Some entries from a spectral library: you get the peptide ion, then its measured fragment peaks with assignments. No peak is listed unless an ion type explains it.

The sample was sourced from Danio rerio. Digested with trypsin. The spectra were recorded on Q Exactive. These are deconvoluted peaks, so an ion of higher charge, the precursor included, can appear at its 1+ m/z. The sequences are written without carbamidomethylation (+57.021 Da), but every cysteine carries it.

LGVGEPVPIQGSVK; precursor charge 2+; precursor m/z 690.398
101.071 <54> immonium Q, 102.055 <74> immonium E, 129.102 <156> y1-H2O,
130.086 <83> y1-NH3, 147.113 <137> y1, 157.097 <105> int. GV,
169.134 <106> int. PV-CO, 171.113 <123> b2, 187.071 <198> int. GE,
197.128 <105> int. PV, 214.119 <63> int. GVG, 339.203 <58> int. PIQ,
343.162 <74> int. GVGE, 364.717 <81> y7++, 390.235 <75> y4,
428.250 <103> a5, 456.244 <79> b5, 518.292 <68> y5,
728.430 <836> y7, 924.550 <1000> y9, 1110.609 <210> y11
P(correct): 0.99

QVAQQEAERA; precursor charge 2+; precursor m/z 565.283
101.071 <373> a1, 102.055 <355> immonium E, 200.139 <704> a2,
246.156 <175> y2, 299.171 <298> b3, 446.232 <218> y4,
575.276 <248> y5, 703.336 <205> y6, 831.396 <332> y7,
902.423 <1000> y8
P(correct): 0.99

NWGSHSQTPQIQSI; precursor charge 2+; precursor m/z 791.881
101.072 <224> immonium Q, 110.072 <512> immonium H, 132.102 <227> y1,
159.091 <230> immonium W, 198.087 <177> int. SQ-H2O, 201.125 <216> y2-H2O,
216.098 <188> int. SQ, 219.134 <233> y2, 226.118 <657> int. PQ,
242.150 <356> int. QI, 273.134 <445> a2, 301.129 <149> b2,
329.182 <598> y3-H2O, 339.202 <199> int. PQI, 347.192 <206> y3,
467.260 <166> int. PQIQ, 553.738 <172> b10-NH3++, 685.386 <269> y6,
797.331 <301> b7, 880.370 <302> b8-H2O, 881.361 <169> b8-NH3,
898.376 <1000> b8, 1123.493 <907> b10, 1236.563 <265> b11
P(correct): 0.99